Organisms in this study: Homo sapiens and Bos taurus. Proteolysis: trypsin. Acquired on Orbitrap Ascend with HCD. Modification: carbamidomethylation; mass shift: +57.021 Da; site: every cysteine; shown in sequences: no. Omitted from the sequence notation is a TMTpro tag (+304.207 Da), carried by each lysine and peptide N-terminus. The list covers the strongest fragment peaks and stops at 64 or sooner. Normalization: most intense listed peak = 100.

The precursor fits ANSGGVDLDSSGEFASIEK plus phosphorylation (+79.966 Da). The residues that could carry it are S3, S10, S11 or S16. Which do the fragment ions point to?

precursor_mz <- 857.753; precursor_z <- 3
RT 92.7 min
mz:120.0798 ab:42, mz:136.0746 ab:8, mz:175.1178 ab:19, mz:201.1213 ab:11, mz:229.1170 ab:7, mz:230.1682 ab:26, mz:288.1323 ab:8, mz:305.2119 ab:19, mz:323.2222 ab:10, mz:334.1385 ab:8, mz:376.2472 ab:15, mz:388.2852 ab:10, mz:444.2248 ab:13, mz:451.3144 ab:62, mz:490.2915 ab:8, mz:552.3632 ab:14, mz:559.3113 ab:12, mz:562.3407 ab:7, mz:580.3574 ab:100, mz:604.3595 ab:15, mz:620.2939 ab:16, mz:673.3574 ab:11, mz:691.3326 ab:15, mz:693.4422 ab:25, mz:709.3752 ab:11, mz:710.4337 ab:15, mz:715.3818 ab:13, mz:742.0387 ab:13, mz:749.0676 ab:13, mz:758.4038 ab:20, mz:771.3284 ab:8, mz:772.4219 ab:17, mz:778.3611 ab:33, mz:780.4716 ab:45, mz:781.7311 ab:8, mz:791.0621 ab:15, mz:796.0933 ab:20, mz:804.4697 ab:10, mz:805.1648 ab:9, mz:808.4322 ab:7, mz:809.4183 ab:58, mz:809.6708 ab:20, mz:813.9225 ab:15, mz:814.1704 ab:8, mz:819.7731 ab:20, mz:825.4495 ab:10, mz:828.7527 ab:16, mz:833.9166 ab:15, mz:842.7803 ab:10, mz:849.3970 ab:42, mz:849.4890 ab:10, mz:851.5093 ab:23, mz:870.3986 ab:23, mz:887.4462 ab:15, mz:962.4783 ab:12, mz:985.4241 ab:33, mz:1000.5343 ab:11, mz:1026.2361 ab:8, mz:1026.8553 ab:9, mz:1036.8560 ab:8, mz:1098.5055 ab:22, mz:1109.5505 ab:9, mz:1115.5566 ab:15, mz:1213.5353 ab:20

It sits on S3: ANS[+79.9663]GGVDLDSSGEFASIEK. The ion evidence from b(6) at 870.3986, b(7) at 985.4241 and b(9) at 1213.5353 matches a modified S3 and not a modification on S10. The ion evidence from b(6) at 870.3986, b(7) at 985.4241 and b(9) at 1213.5353 matches a modified S3 and not a modification on S11. ion(s): y(4) at 780.4716, b(6) at 870.3986 and b(7) at 985.4241 | fits: S3 | does not fit: S16.

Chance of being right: 99%
Peak identities: 580.3574 = y(2), 451.3144 = y(1), 780.4716 = y(4), 120.0798 = imm(F), 985.4241 = b(7), 693.4422 = y(3), 870.3986 = b(6), 851.5093 = y(5), 1098.5055 = b(8), 1213.5353 = b(9), 305.2119 = whole tag, 772.4219 = b(6)-H3PO4, 887.4462 = b(7)-H3PO4, 376.2472 = b(1), 1115.5566 = b(9)-H3PO4, 559.3113 = b(3)-H3PO4, 1000.5343 = b(8)-H3PO4, 673.3574 = b(5)-H3PO4, 201.1213 = internal SI, 334.1385 = internal GEF, 490.2915 = b(2), 771.3284 = b(5), 229.1170 = internal DL, 562.3407 = y(2)-H2O